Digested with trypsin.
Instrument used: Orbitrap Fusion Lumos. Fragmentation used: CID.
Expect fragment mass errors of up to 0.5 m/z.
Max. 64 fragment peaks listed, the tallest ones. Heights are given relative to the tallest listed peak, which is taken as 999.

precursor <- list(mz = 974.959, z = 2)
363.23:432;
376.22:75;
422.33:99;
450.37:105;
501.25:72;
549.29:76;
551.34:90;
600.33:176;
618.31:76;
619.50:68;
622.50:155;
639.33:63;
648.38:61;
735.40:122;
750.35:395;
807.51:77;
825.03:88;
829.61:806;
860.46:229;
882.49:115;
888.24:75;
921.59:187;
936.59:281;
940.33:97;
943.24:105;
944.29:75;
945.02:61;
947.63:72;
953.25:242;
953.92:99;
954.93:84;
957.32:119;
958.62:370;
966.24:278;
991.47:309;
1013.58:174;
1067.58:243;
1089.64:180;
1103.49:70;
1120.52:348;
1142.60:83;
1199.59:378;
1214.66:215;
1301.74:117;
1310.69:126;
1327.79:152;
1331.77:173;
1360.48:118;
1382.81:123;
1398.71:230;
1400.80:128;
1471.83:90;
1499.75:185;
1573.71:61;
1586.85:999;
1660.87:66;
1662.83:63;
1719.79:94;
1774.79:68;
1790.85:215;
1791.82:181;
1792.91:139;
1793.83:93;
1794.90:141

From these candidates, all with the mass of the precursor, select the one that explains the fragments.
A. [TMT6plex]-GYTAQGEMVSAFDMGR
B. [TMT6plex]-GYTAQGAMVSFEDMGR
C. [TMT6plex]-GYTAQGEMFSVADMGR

Option C: [TMT6plex]-GYTAQGEMFSVADMGR.

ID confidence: near certain, 99%
Interpreted peaks: 1586.85: b13, 363.23: y3, 750.35: b5 or y14(2+), 1199.59: y11, 936.59: b7, 966.24: p-18(2+), 1067.58: b8, 1398.71: y13, 1214.66: b9, 1499.75: y14, 600.33: y11(2+), 1013.58: y9, 622.50: b4, 1327.79: y12, 1400.80: b11, 1310.69: y12-17, 1382.81: b11-18, 735.40: y7, 1301.74: b10, 882.49: y8, 450.37: b2, 422.33: a2, 551.34: b3, 1471.83: b12, 1142.60: y10, 807.51: b6, 549.29: y5, 1774.79: b15, 1662.83: y15, 648.38: y6